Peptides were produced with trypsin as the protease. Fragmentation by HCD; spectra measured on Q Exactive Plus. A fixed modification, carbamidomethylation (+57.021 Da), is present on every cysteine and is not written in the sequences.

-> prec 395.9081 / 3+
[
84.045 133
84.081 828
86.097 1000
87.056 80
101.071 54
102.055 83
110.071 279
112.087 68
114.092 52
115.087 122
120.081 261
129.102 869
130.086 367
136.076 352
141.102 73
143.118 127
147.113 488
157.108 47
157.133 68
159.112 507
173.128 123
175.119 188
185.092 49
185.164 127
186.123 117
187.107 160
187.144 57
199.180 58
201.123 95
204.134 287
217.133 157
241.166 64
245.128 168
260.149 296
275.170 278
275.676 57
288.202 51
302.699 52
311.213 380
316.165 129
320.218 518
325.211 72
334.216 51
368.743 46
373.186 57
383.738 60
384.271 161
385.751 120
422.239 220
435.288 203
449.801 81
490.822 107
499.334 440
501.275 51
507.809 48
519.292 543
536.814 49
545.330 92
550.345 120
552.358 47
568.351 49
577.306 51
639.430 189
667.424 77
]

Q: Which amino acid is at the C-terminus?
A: K, that is, lysine.

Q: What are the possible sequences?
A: RVKPSVPFAGK
Chance of being right: 99%

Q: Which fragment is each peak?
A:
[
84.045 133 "?"
84.081 828 "immonium K-NH3"
86.097 1000 "?"
87.056 80 "?"
101.071 54 "?"
102.055 83 "?"
110.071 279 "?"
112.087 68 "immonium R-NH3"
114.092 52 "?"
115.087 122 "?"
120.081 261 "b2-NH3^2"
129.102 869 "y1-H2O"
130.086 367 "y1-NH3"
136.076 352 "?"
141.102 73 "?"
143.118 127 "?"
147.113 488 "y1"
157.108 47 "?"
157.133 68 "?"
159.112 507 "?"
173.128 123 "?"
175.119 188 "?"
185.092 49 "?"
185.164 127 "?"
186.123 117 "y2-H2O"
187.107 160 "y2-NH3"
187.144 57 "?"
199.180 58 "?"
201.123 95 "?"
204.134 287 "y2"
217.133 157 "?"
241.166 64 "b4^2"
245.128 168 "?"
260.149 296 "y5^2"
275.170 278 "y3"
275.676 57 "b5-H2O^2"
288.202 51 "?"
302.699 52 "?"
311.213 380 "?"
316.165 129 "internal PFA"
320.218 518 "?"
325.211 72 "b6-H2O^2"
334.216 51 "b6^2"
368.743 46 "?"
373.186 57 "internal PFAG"
383.738 60 "?"
384.271 161 "b3"
385.751 120 "?"
422.239 220 "y4"
435.288 203 "?"
449.801 81 "?"
490.822 107 "?"
499.334 440 "?"
501.275 51 "?"
507.809 48 "?"
519.292 543 "y5"
536.814 49 "?"
545.330 92 "?"
550.345 120 "b5-H2O"
552.358 47 "?"
568.351 49 "b5"
577.306 51 "?"
639.430 189 "a6"
667.424 77 "b6"
]

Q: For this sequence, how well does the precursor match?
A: A theoretical m/z of 395.9083 puts the error at -0.4 ppm.

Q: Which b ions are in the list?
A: b3, b4, b5 and b6.

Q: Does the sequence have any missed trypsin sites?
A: n = 1; after R1.

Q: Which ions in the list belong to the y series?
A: y1, y2, y3, y4 and y5.